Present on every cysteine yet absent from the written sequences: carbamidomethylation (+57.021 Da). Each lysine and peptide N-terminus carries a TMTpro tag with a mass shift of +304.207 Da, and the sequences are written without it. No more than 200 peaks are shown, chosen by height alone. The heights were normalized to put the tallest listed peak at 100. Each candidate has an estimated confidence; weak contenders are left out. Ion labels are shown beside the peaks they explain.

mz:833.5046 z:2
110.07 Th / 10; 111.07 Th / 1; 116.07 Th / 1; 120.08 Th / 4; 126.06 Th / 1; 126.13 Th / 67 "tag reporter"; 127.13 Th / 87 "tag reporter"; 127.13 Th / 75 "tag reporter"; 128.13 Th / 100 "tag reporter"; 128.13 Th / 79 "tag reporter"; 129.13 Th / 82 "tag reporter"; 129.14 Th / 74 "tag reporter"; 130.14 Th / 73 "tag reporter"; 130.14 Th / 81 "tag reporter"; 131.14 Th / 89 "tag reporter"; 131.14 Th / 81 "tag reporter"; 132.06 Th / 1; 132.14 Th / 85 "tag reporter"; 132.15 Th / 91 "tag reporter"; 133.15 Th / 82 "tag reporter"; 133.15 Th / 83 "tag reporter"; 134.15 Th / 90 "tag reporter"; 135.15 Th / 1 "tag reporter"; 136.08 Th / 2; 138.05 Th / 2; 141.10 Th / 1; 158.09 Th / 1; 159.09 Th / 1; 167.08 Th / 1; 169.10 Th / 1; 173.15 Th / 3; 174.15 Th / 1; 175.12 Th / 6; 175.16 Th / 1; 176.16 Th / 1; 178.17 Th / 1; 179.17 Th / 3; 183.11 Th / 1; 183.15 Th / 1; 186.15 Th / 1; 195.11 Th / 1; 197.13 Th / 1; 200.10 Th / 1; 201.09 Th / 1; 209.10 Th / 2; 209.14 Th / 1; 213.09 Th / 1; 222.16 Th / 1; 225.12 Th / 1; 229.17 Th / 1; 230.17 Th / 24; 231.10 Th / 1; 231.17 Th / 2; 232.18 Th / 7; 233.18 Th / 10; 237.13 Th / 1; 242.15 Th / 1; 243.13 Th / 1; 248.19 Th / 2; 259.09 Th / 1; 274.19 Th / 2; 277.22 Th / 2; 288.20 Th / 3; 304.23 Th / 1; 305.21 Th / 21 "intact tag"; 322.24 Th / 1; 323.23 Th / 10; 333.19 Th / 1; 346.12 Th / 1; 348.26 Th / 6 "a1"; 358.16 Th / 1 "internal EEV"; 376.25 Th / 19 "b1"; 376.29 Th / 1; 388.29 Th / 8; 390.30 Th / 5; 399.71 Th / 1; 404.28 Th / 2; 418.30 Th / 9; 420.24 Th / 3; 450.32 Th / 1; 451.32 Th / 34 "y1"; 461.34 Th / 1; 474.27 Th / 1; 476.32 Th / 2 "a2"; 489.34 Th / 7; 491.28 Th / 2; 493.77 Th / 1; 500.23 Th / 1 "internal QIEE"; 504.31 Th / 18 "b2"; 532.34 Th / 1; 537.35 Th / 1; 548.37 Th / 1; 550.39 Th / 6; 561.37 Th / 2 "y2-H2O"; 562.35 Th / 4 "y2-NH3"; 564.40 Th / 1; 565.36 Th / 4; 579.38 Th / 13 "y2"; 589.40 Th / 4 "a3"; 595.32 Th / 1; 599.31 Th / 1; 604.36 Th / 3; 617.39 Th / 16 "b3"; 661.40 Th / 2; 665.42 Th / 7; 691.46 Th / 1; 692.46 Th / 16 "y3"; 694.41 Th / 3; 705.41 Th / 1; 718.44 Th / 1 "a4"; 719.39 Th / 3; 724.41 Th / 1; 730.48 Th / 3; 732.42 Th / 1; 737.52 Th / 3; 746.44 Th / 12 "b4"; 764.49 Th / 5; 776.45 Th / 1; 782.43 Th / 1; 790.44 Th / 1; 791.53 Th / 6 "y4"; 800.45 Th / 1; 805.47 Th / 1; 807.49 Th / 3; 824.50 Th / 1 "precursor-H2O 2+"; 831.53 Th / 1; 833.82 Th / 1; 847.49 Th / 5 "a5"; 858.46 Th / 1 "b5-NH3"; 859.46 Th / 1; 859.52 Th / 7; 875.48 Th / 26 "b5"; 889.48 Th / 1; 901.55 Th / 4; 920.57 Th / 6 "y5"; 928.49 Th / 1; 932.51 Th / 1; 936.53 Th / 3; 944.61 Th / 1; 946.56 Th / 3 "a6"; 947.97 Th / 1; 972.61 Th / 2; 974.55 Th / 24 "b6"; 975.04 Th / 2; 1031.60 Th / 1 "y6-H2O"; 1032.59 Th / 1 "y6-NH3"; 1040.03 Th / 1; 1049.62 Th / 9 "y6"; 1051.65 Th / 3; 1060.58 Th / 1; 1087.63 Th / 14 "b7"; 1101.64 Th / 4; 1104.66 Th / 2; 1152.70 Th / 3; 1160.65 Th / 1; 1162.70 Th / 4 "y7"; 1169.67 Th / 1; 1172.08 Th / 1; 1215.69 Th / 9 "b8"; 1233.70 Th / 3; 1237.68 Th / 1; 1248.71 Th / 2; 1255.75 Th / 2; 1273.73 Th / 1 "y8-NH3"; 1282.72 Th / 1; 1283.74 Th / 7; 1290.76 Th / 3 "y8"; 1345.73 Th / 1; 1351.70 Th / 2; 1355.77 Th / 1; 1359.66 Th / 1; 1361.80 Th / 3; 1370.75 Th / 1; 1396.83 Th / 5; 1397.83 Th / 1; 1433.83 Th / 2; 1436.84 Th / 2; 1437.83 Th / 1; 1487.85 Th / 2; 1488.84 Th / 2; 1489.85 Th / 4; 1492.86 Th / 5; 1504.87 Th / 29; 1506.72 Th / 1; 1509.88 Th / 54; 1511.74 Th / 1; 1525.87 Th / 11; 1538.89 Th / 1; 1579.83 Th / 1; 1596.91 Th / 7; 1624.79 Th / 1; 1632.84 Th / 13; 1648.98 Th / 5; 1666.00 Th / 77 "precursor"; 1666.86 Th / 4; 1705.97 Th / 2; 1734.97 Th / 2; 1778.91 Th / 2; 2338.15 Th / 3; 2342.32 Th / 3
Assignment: AQIEEVLQK 99%
Chemical formula: C62[13C]14H130N14[15N]4O22 | Matched intensity: 79% | Protein: Utrophin isoform X1 (UTRN, A0A9F3QUL7) | Residues: 1800-1808 | Protein's organism: Python bivittatus | Neutral mass: 1664.995 Da | Stretches of unproven order: none

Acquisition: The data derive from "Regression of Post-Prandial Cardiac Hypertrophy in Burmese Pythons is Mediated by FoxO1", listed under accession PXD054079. The sample material stems from Python bivittatus. The peptides result from digestion with trypsin. Measurements were performed with Q Exactive HF-X as the instrument. Fragment peaks have been charge-reduced to 1+ wherever their charge could be determined.